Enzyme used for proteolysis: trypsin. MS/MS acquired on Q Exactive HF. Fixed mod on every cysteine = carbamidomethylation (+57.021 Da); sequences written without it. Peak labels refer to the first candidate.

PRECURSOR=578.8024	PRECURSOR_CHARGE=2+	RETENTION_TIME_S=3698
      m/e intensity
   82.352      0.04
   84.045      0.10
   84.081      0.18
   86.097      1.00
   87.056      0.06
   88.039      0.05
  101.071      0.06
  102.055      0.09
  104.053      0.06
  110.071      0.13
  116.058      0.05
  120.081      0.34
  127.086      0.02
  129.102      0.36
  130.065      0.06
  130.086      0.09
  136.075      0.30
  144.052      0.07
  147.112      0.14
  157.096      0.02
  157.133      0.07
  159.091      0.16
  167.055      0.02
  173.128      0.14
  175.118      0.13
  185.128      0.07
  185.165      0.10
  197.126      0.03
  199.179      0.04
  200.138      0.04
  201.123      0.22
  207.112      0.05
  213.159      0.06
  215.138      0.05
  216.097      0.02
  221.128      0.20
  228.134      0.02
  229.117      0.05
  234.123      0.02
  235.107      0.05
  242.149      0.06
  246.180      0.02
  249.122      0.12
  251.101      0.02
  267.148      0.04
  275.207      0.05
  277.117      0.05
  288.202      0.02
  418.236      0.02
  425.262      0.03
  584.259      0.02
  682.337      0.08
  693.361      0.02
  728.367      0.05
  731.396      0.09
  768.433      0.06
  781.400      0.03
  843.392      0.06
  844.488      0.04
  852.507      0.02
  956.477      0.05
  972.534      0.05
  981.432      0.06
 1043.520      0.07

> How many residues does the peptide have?
It contains 9 residues.

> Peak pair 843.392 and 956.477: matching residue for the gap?
A residue mass of 113.084, that of leucine or isoleucine (L/I), matches the observed gap of 113.085.

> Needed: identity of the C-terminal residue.
R, that is, arginine.

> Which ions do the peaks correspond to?
175.118 (y1); 728.367 (y5); 843.392 (y6); 956.477 (y7); 1043.520 (y8); 201.123 (b2); 173.128 (a2); 86.097 (Imm-L/I); 87.056 (Imm-N); 88.039 (Imm-D); 136.075 (Imm-Y)

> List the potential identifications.
ISIDYNLYR, confident, 99%
Likely co-fragmented peptide: LAGALAELGVSR/2 at m/z 578.84, with 185.128 (b2); 242.149 (b3); 418.236 (y4); 731.396 (y7); 844.488 (y8)